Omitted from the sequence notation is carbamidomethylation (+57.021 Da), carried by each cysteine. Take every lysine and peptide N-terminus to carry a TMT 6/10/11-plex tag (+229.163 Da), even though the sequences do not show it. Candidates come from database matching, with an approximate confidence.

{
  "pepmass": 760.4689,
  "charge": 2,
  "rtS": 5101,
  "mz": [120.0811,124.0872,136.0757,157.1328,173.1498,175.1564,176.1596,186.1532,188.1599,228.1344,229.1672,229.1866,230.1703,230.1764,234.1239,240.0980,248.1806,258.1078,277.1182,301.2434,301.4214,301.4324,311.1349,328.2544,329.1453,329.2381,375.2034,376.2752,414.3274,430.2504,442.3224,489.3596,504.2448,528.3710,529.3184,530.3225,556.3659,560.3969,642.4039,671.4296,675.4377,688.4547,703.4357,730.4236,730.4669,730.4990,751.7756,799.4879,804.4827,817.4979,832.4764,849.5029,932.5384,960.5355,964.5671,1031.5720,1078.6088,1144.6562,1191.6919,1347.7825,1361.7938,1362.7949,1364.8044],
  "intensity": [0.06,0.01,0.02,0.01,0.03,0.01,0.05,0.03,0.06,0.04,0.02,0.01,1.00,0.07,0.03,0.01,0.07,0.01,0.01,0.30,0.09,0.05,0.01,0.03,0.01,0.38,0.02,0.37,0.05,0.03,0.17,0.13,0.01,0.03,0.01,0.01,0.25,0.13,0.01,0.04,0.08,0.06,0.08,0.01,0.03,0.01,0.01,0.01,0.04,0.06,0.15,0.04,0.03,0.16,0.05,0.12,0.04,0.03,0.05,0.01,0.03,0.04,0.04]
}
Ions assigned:
376.28 y1 +K
489.36 y2 +I
560.40 y3 +A
688.45 y4 +Q
817.50 y5 +E
964.57 y6 +F
1078.61 y7 +N
1191.69 y8 +L
329.24 b1 +V
442.32 b2 +L
556.37 b3 +N
703.44 b4 +F
832.48 b5 +E
960.54 b6 +Q
1031.57 b7 +A
1144.66 b8 +I
671.43 y4-NH3
799.49 y5-H2O
301.24 a1
414.33 a2
528.37 a3
675.44 a4
804.48 a5
932.54 a6
228.13 internal-LN
240.10 internal-EQ-H2O
258.11 internal-EQ
277.12 internal-FE
311.13 internal-EQA-H2O
329.15 internal-EQA
375.20 internal-LNF
504.24 internal-LNFE
120.08 imm(F)
230.17 whole tag
First choice: VLNFEQAIK
Certainty: firm, 99%
Mods: only the fixed ones; Molecular formula: C65[13C]8H120N14[15N]2O18; Theoretical neutral mass: 1518.9176 Da; Precursor error: +3.7 ppm; Matched intensity: 82%; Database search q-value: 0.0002; Protein: N-alpha-acetyltransferase 35, NatC auxiliary subunit (Naa35, Q6PHQ8); Location: 83-91; Protein's organism: Mus musculus; Measured neutral mass: 1518.923 Da

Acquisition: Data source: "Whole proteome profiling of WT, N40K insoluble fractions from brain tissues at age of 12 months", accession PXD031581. The sample was prepared from Mus musculus. Recorded for this sample: run type: fraction series; material: hippocampus; time: 12 months of age; extract: RIPA-insoluble fraction (8 M urea, 2% SDS); tmt mix: wild type and N40K transgenic; fraction: 25. Digested with trypsin. The peptide ions were fragmented by HCD; the mass spectrometer was Q Exactive HF.